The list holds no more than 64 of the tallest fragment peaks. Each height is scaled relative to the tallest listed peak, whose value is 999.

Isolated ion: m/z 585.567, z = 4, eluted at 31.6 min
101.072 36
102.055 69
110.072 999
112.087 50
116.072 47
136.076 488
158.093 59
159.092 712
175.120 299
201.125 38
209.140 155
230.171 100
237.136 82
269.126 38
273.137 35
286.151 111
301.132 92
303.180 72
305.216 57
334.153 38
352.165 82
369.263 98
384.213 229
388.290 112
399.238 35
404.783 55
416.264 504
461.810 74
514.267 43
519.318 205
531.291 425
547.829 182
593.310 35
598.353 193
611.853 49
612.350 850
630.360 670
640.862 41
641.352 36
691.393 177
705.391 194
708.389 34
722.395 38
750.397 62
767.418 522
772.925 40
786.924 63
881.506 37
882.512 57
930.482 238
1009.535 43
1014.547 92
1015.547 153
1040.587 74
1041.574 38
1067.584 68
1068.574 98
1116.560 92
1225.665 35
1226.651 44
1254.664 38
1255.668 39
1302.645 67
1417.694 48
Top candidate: (+304.21)-K(+304.21)ANDGEWYHVDIQR
Confidence in the match: very high
Other possibilities: none in contention
Theoretical neutral mass: 2338.2315 Da; Explained intensity: 80%; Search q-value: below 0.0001; Precursor neutral mass: 2338.239 Da; Residues the ladder does not order: N3-D4
What each peak is:
101.072 36 (imm(Q))
102.055 69 (imm(E))
110.072 999 (imm(H))
112.087 50 (imm(R-NH3))
116.072 47 (?)
136.076 488 (imm(Y))
158.093 59 (y1-NH3)
159.092 712 (imm(W))
175.120 299 (y1)
201.125 38 (?)
209.140 155 (int. HV-CO)
230.171 100 (?)
237.136 82 (int. HV)
269.126 38 (?)
273.137 35 (int. YH-CO)
286.151 111 (y2-NH3)
301.132 92 (int. YH)
303.180 72 (y2)
305.216 57 (intact tag)
334.153 38 (?)
352.165 82 (int. HVD)
369.263 98 (b1^2+)
384.213 229 (y6^2+)
388.290 112 (?)
399.238 35 (y3-NH3)
404.783 55 (b2^2+)
416.264 504 (y3)
461.810 74 (?)
514.267 43 (y4-NH3)
519.318 205 (b4^2+)
531.291 425 (y4)
547.829 182 (b5^2+)
593.310 35 (?)
598.353 193 (?)
611.853 49 (?)
612.350 850 (b6^2+)
630.360 670 (y5)
640.862 41 (?)
641.352 36 (?)
691.393 177 (?)
705.391 194 (b7^2+)
708.389 34 (?)
722.395 38 (?)
750.397 62 (y6-NH3)
767.418 522 (y6)
772.925 40 (?)
786.924 63 (b8^2+)
881.506 37 (?)
882.512 57 (?)
930.482 238 (y7)
1009.535 43 (?)
1014.547 92 (?)
1015.547 153 (?)
1040.587 74 (?)
1041.574 38 (?)
1067.584 68 (?)
1068.574 98 (?)
1116.560 92 (y8)
1225.665 35 (?)
1226.651 44 (?)
1254.664 38 (?)
1255.668 39 (?)
1302.645 67 (?)
1417.694 48 (?)

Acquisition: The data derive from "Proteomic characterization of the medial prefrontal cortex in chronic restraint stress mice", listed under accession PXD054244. The analysed material came from Mus musculus. Sample details: material: medial prefrontal cortex. The protease used was trypsin. These spectra were measured on Orbitrap Fusion Lumos.